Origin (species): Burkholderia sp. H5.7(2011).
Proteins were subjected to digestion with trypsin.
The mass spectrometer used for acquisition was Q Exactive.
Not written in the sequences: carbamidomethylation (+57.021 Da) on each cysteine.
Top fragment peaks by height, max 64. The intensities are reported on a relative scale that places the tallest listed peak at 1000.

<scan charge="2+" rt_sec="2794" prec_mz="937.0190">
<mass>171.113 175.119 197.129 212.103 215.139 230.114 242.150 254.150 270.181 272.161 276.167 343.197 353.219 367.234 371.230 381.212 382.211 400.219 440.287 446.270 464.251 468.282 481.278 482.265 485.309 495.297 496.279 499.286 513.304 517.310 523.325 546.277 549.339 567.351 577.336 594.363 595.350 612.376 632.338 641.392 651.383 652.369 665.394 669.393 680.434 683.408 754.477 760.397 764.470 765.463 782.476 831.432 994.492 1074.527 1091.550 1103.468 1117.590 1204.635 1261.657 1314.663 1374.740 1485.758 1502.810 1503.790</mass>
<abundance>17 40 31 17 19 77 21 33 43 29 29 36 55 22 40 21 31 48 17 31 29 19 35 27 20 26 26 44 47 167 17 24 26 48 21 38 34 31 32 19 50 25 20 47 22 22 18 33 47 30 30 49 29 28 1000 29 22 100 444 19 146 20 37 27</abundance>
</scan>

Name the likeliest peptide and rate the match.
VGLTQLGLPYAQDAGITR
Confidence in the match: 99%

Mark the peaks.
[(171.113, "int. GL"), (175.119, "y1"), (197.129, "int. LT-H2O"), (212.103, "int. TQ-H2O"), (215.139, "int. LT"), (230.114, "int. TQ"), (242.150, "int. QL"), (254.150, "int. GLT-H2O"), (270.181, "b3"), (272.161, "int. GLT"), (276.167, "y2"), (343.197, "int. LTQ"), (353.219, "b4-H2O"), (371.230, "b4"), (400.219, "int. GLTQ"), (446.270, "y4"), (481.278, "b5-H2O"), (482.265, "b5-NH3"), (499.286, "b5"), (517.310, "y5"), (546.277, "y10++"), (594.363, "b6-H2O"), (595.350, "b6-NH3"), (612.376, "b6"), (632.338, "y6"), (651.383, "b7-H2O"), (652.369, "b7-NH3"), (669.393, "b7"), (760.397, "y7"), (764.470, "b8-H2O"), (782.476, "b8"), (831.432, "y8"), (994.492, "y9"), (1074.527, "y10-NH3"), (1091.550, "y10"), (1204.635, "y11"), (1261.657, "y12"), (1374.740, "y13"), (1485.758, "y14-NH3"), (1502.810, "y14")]

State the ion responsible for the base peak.
That's y10 at m/z 1091.550, in other words the last 10 residues (PYAQDAGITR), charge 1+.

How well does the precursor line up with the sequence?
Expected m/z 937.0125; deviation +6.9 ppm.

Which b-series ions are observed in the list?
b3, b4, b5, b6, b7 and b8.

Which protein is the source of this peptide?
Hsp70 family protein (DPR02_06280, A0AAQ0FF61, Burkholderia cepacia), residues 357 to 374; it is shared, with other genes numbering 21.